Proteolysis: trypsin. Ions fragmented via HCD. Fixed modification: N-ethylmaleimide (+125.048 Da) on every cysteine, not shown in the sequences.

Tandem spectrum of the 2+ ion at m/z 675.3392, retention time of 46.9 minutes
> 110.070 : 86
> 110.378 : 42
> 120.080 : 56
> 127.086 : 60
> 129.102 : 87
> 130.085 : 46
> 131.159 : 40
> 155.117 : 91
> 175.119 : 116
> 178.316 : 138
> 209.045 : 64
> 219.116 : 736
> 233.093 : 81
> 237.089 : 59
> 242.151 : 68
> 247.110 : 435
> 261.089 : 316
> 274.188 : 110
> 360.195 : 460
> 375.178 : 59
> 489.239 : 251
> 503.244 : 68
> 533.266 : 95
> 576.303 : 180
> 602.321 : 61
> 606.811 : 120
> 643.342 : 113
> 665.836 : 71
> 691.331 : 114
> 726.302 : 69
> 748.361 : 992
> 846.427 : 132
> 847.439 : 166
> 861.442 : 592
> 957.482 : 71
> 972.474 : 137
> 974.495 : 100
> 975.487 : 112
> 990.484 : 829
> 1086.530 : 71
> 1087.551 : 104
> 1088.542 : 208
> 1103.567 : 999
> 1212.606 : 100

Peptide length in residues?
Length: 12 residues.

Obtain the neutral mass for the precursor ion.
That works out to 1348.664 Da: (m/z − 1.00728) × 2.

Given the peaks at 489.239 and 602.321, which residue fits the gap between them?
Between the peaks lies a gap of 113.082, matching leucine or isoleucine (L/I), for which the residue mass is 113.084.

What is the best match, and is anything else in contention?
M(+15.99)VLELGDNSTVR [confident, 99%]

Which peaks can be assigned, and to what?
175.12: y1
219.12: a2
247.11: b2
274.19: y2
360.20: b3
489.24: b4
576.30: y5
602.32: b5
643.34: precursor-CH4SO^2
691.33: y6
748.36: y7
861.44: y8
972.47: y9-H2O
990.48: y9
1086.53: y10-NH3
1103.57: y10

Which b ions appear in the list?
b2, b3, b4 and b5.

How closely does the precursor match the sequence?
The m/z calculates to 675.3401, so the error is -1.3 ppm.